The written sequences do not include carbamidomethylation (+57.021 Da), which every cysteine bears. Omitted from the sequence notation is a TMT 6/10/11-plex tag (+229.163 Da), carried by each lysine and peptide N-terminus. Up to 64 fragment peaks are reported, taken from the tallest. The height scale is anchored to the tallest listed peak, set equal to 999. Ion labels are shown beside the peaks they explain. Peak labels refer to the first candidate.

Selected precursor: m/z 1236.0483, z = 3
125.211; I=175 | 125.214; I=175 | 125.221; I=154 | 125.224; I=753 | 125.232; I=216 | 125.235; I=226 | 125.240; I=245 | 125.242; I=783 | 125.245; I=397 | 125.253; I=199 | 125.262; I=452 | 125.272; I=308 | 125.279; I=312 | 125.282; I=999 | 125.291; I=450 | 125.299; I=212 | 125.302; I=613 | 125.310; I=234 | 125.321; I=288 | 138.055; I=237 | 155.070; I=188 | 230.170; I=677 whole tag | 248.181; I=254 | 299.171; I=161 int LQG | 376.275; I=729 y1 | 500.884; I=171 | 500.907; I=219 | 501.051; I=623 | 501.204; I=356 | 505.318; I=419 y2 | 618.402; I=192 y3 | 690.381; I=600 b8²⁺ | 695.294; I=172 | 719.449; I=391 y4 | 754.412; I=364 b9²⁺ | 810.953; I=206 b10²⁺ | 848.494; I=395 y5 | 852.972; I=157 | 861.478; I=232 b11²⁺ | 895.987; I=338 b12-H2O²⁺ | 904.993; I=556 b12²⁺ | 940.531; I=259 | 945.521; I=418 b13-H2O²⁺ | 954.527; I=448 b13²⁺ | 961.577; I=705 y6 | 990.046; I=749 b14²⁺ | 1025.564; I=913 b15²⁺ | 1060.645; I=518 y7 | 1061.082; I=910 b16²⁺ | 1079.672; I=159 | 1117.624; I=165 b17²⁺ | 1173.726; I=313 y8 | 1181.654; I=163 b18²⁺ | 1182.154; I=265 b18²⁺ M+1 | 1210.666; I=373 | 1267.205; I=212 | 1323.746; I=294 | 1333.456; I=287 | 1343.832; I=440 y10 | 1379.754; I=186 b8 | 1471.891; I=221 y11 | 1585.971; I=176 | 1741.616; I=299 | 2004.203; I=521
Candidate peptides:
1. FSVETNKDQLTSVAAALQGLLVLETLQ[Deamidated]K via the M+1 peak | very likely, 90%
Protein: C-type lectin domain-containing protein (A0A8C5ACS5) | Organism: Gadus morhua | Precursor neutral mass: 3705.123 Da (M+1 peak) | Stretches of unproven order: F1-D8, G19-L20

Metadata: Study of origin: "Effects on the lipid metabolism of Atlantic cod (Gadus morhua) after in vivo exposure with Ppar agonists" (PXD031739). The sample was sourced from Gadus morhua. Liver lysed in urea, trypsin digested, TMT 10-plex labelled, high-pH reversed-phase fractionated into 8 fractions, 2-hour nano-LC gradient, Q Exactive HF. Recorded for this sample: material: liver. Digested with trypsin. The fragments were produced by HCD.